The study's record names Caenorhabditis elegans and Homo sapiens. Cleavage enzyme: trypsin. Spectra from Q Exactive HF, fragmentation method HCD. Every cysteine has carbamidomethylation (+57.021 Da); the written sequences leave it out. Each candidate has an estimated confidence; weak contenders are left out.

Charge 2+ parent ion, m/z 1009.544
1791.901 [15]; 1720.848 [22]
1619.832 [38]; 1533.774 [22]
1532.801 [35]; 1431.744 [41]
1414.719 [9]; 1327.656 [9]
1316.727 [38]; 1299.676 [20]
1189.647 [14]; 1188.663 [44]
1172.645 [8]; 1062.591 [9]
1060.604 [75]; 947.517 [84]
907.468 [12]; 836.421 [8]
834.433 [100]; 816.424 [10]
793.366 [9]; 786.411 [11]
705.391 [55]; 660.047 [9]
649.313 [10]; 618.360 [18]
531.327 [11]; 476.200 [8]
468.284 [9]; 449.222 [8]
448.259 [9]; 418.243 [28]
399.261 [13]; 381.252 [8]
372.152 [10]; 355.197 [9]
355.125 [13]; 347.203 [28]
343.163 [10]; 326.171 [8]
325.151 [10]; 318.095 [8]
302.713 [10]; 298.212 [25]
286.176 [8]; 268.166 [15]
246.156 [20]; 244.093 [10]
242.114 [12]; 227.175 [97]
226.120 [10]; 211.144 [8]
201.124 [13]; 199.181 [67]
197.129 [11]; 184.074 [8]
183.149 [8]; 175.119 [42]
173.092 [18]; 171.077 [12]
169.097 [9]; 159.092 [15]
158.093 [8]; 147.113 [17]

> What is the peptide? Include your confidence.
LLATSTDQQLIESSLATAR
ID confidence: 99%

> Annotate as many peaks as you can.
834.433 → y8
227.175 → b2
947.517 → y9
1060.604 → y10
199.181 → a2
705.391 → y7
1188.663 → y11
175.119 → y1
1431.744 → y13
1316.727 → y12
1619.832 → y15
1532.801 → y14
347.203 → y3
418.243 → y4
298.212 → b3
246.156 → y2
1299.676 → y12-NH3
618.360 → y6
173.092 → AT internal
1791.901 → y17
268.166 → LAT-H2O internal
399.261 → b4
201.124 → SL internal
531.327 → y5
244.093 → DQ internal
372.152 → DQQ internal
816.424 → y8-H2O
468.284 → b5-H2O
1414.719 → y13-NH3
381.252 → b4-H2O
286.176 → LAT internal
158.093 → y1-NH3